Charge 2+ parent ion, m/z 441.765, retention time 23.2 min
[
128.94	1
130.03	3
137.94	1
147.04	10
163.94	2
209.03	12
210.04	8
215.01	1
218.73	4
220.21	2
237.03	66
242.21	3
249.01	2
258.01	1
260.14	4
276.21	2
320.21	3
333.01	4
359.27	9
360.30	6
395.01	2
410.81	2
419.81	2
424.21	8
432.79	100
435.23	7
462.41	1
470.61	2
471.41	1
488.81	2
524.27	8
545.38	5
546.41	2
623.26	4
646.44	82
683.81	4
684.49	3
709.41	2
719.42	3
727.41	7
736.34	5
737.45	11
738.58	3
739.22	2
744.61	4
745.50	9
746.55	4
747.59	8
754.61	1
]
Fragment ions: 130.03 -> y1-NH3 | 147.04 -> y1 | 209.03 -> a2 | 237.03 -> b2 | 242.21 -> y2-H2O | 260.14 -> y2 | 320.21 -> b3-H2O | 359.27 -> y3 | 432.79 -> precursor-H2O++ | 524.27 -> b5 | 545.38 -> y5 | 546.41 -> y5 iso1 | 623.26 -> b6 | 646.44 -> y6 | 727.41 -> y7-H2O | 736.34 -> b7 | 745.50 -> y7 | 746.55 -> y7 iso1
Suggested sequence: HVTGEVIK
Probability: 99%
Modified residues: none
Monoisotopic mass: 881.4971 Da
Explained intensity: 76%
Cleavages seen: 6 of 7
Protein: Beta-ketoacyl-ACP reductase (dnm_055550, A0A975BQT5)
Position in protein: 235-242
Neutral mass: 881.515 Da
Order taken from the database: G4-E5

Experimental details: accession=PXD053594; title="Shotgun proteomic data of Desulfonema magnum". The origin of the sample is Desulfonema magnum str. Montpellier. Conditions of this sample: material: cells; medium: 4-hydroxybenzoate; extract: whole-cell lysate, in-solution tryptic digest (shotgun). Digestion was done with trypsin. Acquisition was done on Bruker Daltonics amaZon series. Fragments were measured at unit resolution, so match them within 0.5 m/z.